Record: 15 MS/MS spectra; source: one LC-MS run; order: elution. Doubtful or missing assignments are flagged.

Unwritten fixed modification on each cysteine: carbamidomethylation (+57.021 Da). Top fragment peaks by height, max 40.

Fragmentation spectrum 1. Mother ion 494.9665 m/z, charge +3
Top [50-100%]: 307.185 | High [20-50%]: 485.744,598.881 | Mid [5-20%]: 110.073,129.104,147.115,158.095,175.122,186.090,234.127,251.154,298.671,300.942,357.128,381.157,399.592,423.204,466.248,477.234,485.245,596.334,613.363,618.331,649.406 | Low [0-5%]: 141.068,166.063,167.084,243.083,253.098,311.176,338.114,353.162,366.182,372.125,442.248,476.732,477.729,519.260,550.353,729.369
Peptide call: NATPGGVVKKGEVVK
ID confidence: 90%
Mods: none | Elemental formula: C65H115N19O20 | Calculated mass: 1481.8566 Da
Peak assignments:
147.115 y1
550.353 y11^2
598.881 y12^2
399.592 y12^3
649.406 y13^2
186.090 b2
129.104 y1-18
366.182 b4-18
423.204 b5-18
158.095 a2
311.176 internal PGGV

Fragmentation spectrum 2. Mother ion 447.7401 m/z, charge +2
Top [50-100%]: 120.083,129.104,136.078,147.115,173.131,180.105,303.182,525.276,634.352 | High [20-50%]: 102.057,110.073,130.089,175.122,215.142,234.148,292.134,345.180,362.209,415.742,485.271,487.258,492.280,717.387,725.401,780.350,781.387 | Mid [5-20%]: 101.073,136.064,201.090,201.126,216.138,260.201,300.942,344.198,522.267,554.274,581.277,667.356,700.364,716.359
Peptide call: IM(ox)SDATLK
ID confidence: 90%
Mods: oxidation on M2 | Elemental formula: C37H67N9O14S | Calculated mass: 893.4528 Da
Peak assignments:
147.115 y1
260.201 y2
634.352 y6
781.387 y7
130.089 y1-17

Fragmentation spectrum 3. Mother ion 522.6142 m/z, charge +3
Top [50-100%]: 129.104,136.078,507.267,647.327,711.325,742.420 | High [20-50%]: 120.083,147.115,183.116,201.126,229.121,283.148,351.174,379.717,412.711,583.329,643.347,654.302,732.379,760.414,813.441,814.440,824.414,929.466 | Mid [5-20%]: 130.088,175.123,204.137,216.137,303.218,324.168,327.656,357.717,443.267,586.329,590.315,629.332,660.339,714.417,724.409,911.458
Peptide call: SKQEIGVIGM(ox)GVM(ox)GK
ID confidence: 99%
Mods: oxidation on M10 and oxidation on M13 | Elemental formula: C65H116N18O22S2 | Calculated mass: 1564.7953 Da
Peak assignments:
147.115 y1
204.137 y2
351.174 y3
507.267 y5
654.302 y6
327.656 y6^2
711.325 y7
824.414 y8
412.711 y8^2
216.137 b2
586.329 b5
643.347 b6
742.420 b7
129.104 y1-18
130.088 y1-17
443.267 y5-64
647.327 y7-64
760.414 y8-64
724.409 b7-18

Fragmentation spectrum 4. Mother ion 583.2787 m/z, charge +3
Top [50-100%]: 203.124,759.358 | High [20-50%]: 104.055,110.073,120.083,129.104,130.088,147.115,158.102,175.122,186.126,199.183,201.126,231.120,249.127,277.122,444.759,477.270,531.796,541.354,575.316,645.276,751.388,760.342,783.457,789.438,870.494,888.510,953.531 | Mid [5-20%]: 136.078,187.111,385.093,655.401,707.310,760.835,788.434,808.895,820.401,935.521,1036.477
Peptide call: MVSSGDNYSREEFVK
ID confidence: 60%
Peak assignments:
147.115 y1
759.358 y13^2
808.895 y14^2
231.120 b2
130.088 y1-17
789.438 y6-18
707.310 y12-17^2
203.124 a2
104.055 imm(M)
120.083 imm(F)
136.078 imm(Y)

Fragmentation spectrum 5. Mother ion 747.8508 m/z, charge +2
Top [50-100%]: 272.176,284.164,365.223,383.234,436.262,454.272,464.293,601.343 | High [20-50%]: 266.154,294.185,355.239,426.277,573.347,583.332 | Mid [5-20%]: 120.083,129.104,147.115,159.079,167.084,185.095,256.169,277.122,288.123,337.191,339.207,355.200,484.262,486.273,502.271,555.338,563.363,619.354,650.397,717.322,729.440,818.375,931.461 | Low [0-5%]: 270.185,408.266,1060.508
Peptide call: TGEFELTNSEDPR
ID confidence: 90%
Mods: none | Elemental formula: C62H95N17O26 | Calculated mass: 1493.6634 Da
Peak assignments:
272.176 y2
717.322 y6
818.375 y7
931.461 y8
1060.508 y9
159.079 b2
288.123 b3
120.083 imm(F)

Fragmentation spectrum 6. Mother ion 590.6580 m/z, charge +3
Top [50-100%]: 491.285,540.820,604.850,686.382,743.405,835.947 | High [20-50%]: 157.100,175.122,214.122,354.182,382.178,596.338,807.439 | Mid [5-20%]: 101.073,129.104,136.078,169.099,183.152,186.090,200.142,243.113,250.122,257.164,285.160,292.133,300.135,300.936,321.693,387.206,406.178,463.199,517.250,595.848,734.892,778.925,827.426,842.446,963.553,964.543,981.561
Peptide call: VGGANYQVPIEVRPDR
ID confidence: 99%
Mods: none | Elemental formula: C77H124N24O24 | Calculated mass: 1768.9220 Da
Peak assignments:
175.122 y1
387.206 y3
321.693 y5^2
981.561 y8
491.285 y8^2
540.820 y9^2
604.850 y10^2
686.382 y11^2
743.405 y12^2
778.925 y13^2
807.439 y14^2
835.947 y15^2
157.100 b2
214.122 b3
285.160 b4
963.553 y8-18
964.543 y8-17
595.848 y10-18^2
596.338 y10-17^2
734.892 y12-17^2
827.426 y15-17^2
382.178 b5-17
129.104 a2
257.164 a4
186.090 internal AN
243.113 internal GAN
292.133 internal YQ
300.135 internal GGAN
406.178 internal NYQ
101.073 imm(Q)
136.078 imm(Y)

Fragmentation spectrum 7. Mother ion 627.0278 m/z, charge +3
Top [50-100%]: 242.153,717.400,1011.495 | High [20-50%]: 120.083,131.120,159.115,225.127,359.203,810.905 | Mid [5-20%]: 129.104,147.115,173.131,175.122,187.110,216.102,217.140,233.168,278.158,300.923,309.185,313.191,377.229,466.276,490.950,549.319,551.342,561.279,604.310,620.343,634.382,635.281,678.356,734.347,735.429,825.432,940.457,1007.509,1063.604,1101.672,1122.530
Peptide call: ALGHAAITLTNVPGSTLSR
ID confidence: 90%
Mods: none | Elemental formula: C81H139N25O26 | Calculated mass: 1878.0323 Da
Peak assignments:
175.122 y1
620.343 y6
717.400 y7
359.203 y7^2
242.153 b3
634.382 b7
735.429 b8
1063.604 b11
466.276 b10-18^2
Another precursor seems to contribute: LQADFETAVMK [z=2] - y1 147.115, y2 278.158, b3 313.191, y3 377.229, y5 549.319, y6 678.356, y7 825.432, y8 940.457, y9 1011.495

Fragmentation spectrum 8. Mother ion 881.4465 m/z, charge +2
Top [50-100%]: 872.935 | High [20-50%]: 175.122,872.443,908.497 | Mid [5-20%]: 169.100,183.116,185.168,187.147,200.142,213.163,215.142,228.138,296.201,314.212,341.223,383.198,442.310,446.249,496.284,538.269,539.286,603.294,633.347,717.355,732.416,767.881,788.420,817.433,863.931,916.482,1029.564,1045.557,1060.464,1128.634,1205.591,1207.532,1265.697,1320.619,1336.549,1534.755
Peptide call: QVTLDCHGSLLTFDR
ID confidence: 99%
Mods: only the fixed ones | Elemental formula: C75H120N22O25S | Calculated mass: 1760.8516 Da
Peak assignments:
175.122 y1
538.269 y4
908.497 y8
1045.557 y9
1205.591 y10
603.294 y10^2
1320.619 y11
717.355 y12^2
1534.755 y13
767.881 y13^2
228.138 b2
633.347 y5-18
539.286 b5-18
200.142 a2
872.443 p-18^2
872.935 p-17^2
187.147 internal TL-28
215.142 internal TL
296.201 internal VTL-18
314.212 internal VTL

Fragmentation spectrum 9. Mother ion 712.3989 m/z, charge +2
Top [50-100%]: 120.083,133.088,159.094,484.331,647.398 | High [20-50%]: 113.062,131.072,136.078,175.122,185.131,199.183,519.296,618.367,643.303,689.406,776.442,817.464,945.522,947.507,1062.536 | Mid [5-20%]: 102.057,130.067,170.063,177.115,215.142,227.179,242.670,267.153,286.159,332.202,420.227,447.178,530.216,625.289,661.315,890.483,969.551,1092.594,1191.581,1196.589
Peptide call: LAFFQQAVVASSR
ID confidence: 99%
Mods: none | Elemental formula: C65H102N18O18 | Calculated mass: 1422.7619 Da
Peak assignments:
175.122 y1
420.227 y4
519.296 y5
618.367 y6
689.406 y7
817.464 y8
945.522 y9
1092.594 y10
185.131 b2
332.202 b3
120.083 imm(F)
Another precursor seems to contribute: TSEETIVWEDGNEYPVIR [z=3] - b4 447.178, y4 484.331, y5 647.398, b6 661.315, y6 776.442, y7 890.483, y8 947.507, y9 1062.536, y10 1191.581

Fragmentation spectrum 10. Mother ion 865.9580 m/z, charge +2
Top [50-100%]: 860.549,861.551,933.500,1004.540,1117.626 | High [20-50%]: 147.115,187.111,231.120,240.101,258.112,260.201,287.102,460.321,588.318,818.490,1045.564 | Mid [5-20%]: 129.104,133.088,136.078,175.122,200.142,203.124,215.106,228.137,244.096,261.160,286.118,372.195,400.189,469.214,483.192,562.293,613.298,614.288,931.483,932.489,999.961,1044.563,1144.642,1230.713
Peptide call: VMIDLEQQVITAENK
ID confidence: 90%
Mods: none | Elemental formula: C74H127N19O26S | Calculated mass: 1729.8920 Da
Peak assignments:
147.115 y1
261.160 y2
562.293 y5
231.120 b2
203.124 a2

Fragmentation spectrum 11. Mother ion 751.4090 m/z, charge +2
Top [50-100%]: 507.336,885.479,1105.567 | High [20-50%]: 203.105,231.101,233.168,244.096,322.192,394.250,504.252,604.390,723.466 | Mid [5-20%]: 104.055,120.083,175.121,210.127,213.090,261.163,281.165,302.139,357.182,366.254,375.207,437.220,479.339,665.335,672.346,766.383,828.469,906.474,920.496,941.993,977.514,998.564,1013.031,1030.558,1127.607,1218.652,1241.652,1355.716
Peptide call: FINEIPEELLER
ID confidence: 90%
Mods: none | Elemental formula: C68H108N16O22 | Calculated mass: 1500.7824 Da
Peak assignments:
175.121 y1
885.479 y7
998.564 y8
1127.607 y9
1241.652 y10
261.163 b2
375.207 b3
504.252 b4
233.168 a2
357.182 internal INE
120.083 imm(F)

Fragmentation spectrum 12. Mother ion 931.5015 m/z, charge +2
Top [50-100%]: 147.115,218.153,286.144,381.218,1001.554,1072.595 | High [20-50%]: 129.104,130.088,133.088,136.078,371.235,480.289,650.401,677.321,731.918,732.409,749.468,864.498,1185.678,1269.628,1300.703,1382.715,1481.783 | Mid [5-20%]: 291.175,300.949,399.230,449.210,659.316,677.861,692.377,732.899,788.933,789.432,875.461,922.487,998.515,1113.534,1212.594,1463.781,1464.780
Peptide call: IGDLYDLAHDVGIVYAK
ID confidence: 99%
Mods: none | Elemental formula: C86H132N20O26 | Calculated mass: 1860.9622 Da
Peak assignments:
147.115 y1
218.153 y2
381.218 y3
480.289 y4
650.401 y6
749.468 y7
864.498 y8
1001.554 y9
1072.595 y10
1185.678 y11
1300.703 y12
1463.781 y13
788.933 y14^2
286.144 b3
399.230 b4
677.321 b6
998.515 b9
1113.534 b10
1269.628 b12
1382.715 b13
1481.783 b14
129.104 y1-18
130.088 y1-17
659.316 b6-18
371.235 a4
449.210 internal GDLY
136.078 imm(Y)
789.432 y14^2 iso1
1464.780 y13 iso1

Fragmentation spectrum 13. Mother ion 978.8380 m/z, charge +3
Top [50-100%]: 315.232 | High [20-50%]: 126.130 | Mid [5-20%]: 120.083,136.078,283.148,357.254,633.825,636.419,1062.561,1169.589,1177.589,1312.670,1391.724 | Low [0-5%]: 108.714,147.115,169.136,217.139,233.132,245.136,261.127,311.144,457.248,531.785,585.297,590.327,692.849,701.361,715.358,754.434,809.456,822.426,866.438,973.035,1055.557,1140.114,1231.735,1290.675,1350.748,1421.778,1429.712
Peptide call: FYSEEGNYDLVGNNTPVFFIRDPLK
ID confidence: 90%
Mods: none | Elemental formula: C136H196N32O41 | Calculated mass: 2933.4236 Da
Peak assignments:
147.115 y1
357.254 y3
1231.735 y10
809.456 y14^2
1140.114 y20^2
1312.670 y23^2
311.144 b2
283.148 a2
120.083 imm(F)
136.078 imm(Y)
Another precursor seems to contribute: RLGVQAEWDNPYITLDPVFESNEIK [z=3] - b7 754.434, y7 866.438, y9 1062.561, b10 1169.589, y10 1177.589, y11 1290.675, y12 1391.724, b12 1429.712

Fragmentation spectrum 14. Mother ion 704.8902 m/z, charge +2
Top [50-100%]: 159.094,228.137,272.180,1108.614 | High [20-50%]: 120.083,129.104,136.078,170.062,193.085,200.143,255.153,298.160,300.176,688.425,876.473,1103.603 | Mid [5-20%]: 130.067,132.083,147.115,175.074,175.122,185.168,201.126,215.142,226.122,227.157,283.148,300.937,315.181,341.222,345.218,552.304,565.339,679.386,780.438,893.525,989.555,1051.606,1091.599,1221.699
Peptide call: WKYDLGLINLSS
ID confidence: 90%
Mods: none | Elemental formula: C66H101N15O19 | Calculated mass: 1407.7398 Da
Peak assignments:
193.085 y2
876.473 b7
989.555 b8
1103.603 b9
552.304 b9^2
175.074 y2-18
298.160 b2-17
341.222 internal LIN
136.078 imm(Y)
159.094 imm(W)

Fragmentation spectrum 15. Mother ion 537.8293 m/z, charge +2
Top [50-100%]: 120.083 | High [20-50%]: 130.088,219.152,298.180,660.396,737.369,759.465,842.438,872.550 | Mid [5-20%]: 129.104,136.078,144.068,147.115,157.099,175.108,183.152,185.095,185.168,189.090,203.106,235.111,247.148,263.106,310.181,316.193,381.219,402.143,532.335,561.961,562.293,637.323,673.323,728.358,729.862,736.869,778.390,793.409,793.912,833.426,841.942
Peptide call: TTLVQMLLR
ID confidence: 98%
Mods: none | Elemental formula: C47H87N13O13S | Calculated mass: 1073.6267 Da
Peak assignments:
532.335 y4
660.396 y5
759.465 y6
872.550 y7
203.106 b2
316.193 b3
185.095 b2-18
298.180 b3-18
175.108 a2

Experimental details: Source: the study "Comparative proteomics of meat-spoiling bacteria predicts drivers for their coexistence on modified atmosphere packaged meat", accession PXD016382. Experimental condition: material: bacterial cells; medium: meat simulation medium; time: exponential growth phase. Protein digestion was performed with trypsin. Measured on Q Exactive HF-X (HCD).